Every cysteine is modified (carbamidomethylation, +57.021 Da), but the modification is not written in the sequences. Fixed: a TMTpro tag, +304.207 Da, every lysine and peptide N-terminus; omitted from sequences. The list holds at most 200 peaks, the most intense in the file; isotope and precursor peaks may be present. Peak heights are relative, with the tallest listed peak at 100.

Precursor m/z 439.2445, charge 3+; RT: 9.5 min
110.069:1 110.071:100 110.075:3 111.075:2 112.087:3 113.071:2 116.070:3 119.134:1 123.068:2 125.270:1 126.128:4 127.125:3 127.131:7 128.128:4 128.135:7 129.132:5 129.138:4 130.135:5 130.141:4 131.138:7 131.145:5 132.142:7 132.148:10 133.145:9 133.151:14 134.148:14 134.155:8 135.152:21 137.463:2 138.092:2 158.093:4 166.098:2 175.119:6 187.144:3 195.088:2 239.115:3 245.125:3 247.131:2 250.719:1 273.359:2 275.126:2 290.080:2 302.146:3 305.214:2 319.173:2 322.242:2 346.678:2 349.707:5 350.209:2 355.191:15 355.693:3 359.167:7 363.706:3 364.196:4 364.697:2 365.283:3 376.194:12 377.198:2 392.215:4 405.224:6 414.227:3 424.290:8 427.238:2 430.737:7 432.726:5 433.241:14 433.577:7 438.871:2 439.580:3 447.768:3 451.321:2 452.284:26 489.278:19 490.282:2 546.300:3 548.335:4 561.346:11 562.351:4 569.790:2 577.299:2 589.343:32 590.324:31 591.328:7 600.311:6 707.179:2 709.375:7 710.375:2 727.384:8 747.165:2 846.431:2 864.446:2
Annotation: 175.119 y1, 319.173 y3, 376.194 y4, 489.278 y5, 590.324 y6, 727.384 y7, 364.196 y7++, 864.446 y8, 432.726 y8++, 452.284 b1, 589.343 b2, 363.706 b3++, 414.227 b4++, 158.093 y1-NH3, 245.125 y2-NH3, 123.068 y2-NH3++, 302.146 y3-NH3, 359.167 y4-NH3, 709.375 y7-H2O, 355.191 y7-H2O++, 846.431 y8-H2O, 405.224 b4-H2O++, 424.290 a1, 561.346 a2, 433.241 prec-H2O+++, 239.115 HT internal, 247.131 HH-CO internal, 275.126 HH internal, 110.071 imm H, 112.087 imm R-NH3, 305.214 whole tag, 126.128 reporter ion, 127.125 reporter ion, 127.131 reporter ion, 128.128 reporter ion, 128.135 reporter ion, 129.132 reporter ion, 129.138 reporter ion, 130.135 reporter ion, 130.141 reporter ion, 131.138 reporter ion, 131.145 reporter ion, 132.142 reporter ion, 132.148 reporter ion, 133.145 reporter ion, 133.151 reporter ion, 134.148 reporter ion, 134.155 reporter ion, 135.152 reporter ion, 111.075 imm H 13C, 355.693 y7-H2O++ 13C, 364.697 y7++ 13C, 377.198 y4 13C, 433.577 prec-H2O+++ 13C, 490.282 y5 13C, 562.351 a2 13C, 591.328 y6 13C, 710.375 y7-H2O 13C
Possible identities:
* FHHTIGGSR (secure)
Bonds covered: 7 of 8
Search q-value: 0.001
From protein: Large ribosomal subunit protein eL15 (Rpl15, Q9CZM2)
Taxon: Mus musculus
Precursor neutral mass: 1314.712 Da
Order not fixed by the main ion series: G7-S8

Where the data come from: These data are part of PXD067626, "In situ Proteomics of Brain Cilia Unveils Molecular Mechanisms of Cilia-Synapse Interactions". The sample under study is from Mus musculus. Protein digestion was performed with trypsin. Fragmented using HCD.